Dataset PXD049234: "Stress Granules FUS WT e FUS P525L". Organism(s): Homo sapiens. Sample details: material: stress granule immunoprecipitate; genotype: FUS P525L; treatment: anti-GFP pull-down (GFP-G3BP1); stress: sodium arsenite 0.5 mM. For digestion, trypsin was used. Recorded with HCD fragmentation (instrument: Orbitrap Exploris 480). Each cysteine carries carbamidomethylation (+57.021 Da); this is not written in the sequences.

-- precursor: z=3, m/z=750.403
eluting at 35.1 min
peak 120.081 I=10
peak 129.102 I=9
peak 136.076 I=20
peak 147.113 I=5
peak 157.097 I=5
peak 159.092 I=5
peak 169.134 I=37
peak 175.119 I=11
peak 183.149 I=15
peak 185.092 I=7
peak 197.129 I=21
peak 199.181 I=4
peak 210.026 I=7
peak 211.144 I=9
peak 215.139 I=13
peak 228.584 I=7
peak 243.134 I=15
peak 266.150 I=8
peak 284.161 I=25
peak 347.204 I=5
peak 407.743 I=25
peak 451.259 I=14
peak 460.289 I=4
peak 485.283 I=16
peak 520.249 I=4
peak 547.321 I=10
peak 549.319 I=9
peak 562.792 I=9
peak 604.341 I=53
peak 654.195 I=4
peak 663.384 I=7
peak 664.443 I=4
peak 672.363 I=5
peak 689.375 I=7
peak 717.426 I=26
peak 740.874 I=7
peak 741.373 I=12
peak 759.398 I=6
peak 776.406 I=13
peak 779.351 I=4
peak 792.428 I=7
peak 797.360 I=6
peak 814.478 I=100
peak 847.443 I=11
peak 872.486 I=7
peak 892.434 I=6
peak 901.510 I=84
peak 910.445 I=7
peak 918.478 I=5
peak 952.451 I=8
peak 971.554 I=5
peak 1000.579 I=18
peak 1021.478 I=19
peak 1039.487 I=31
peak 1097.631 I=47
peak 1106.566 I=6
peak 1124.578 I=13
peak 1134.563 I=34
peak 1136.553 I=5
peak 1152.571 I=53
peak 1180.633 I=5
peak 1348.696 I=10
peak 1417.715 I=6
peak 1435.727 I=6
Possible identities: {"LELGLHECSLPVSPLGSIATR": 0.99}
Calculated mass: 2248.1886 Da
Fragment assignments:
peak 120.081 I=10 "n/a"
peak 129.102 I=9 "n/a"
peak 136.076 I=20 "n/a"
peak 147.113 I=5 "n/a"
peak 157.097 I=5 "int(SP-CO)"
peak 159.092 I=5 "n/a"
peak 169.134 I=37 "int(PV-CO)"
peak 175.119 I=11 "y1"
peak 183.149 I=15 "int(LP-CO)"
peak 185.092 I=7 "int(SP)"
peak 197.129 I=21 "int(PV)"
peak 199.181 I=4 "n/a"
peak 210.026 I=7 "n/a"
peak 211.144 I=9 "int(LP)"
peak 215.139 I=13 "a2"
peak 228.584 I=7 "n/a"
peak 243.134 I=15 "b2"
peak 266.150 I=8 "int(PVS-H2O)"
peak 284.161 I=25 "int(PVS)"
peak 347.204 I=5 "y3"
peak 407.743 I=25 "y8++"
peak 451.259 I=14 "y9++"
peak 460.289 I=4 "y4"
peak 485.283 I=16 "n/a"
peak 520.249 I=4 "b9++"
peak 547.321 I=10 "y5"
peak 549.319 I=9 "y11++"
peak 562.792 I=9 "n/a"
peak 604.341 I=53 "y6"
peak 654.195 I=4 "n/a"
peak 663.384 I=7 "b6"
peak 664.443 I=4 "n/a"
peak 672.363 I=5 "n/a"
peak 689.375 I=7 "n/a"
peak 717.426 I=26 "y7"
peak 740.874 I=7 "n/a"
peak 741.373 I=12 "n/a"
peak 759.398 I=6 "n/a"
peak 776.406 I=13 "n/a"
peak 779.351 I=4 "n/a"
peak 792.428 I=7 "b7"
peak 797.360 I=6 "n/a"
peak 814.478 I=100 "y8"
peak 847.443 I=11 "n/a"
peak 872.486 I=7 "n/a"
peak 892.434 I=6 "n/a"
peak 901.510 I=84 "y9"
peak 910.445 I=7 "n/a"
peak 918.478 I=5 "n/a"
peak 952.451 I=8 "b8"
peak 971.554 I=5 "n/a"
peak 1000.579 I=18 "y10"
peak 1021.478 I=19 "b9-H2O"
peak 1039.487 I=31 "b9"
peak 1097.631 I=47 "y11"
peak 1106.566 I=6 "n/a"
peak 1124.578 I=13 "a10"
peak 1134.563 I=34 "b10-H2O"
peak 1136.553 I=5 "n/a"
peak 1152.571 I=53 "b10"
peak 1180.633 I=5 "n/a"
peak 1348.696 I=10 "b12"
peak 1417.715 I=6 "b13-H2O"
peak 1435.727 I=6 "b13"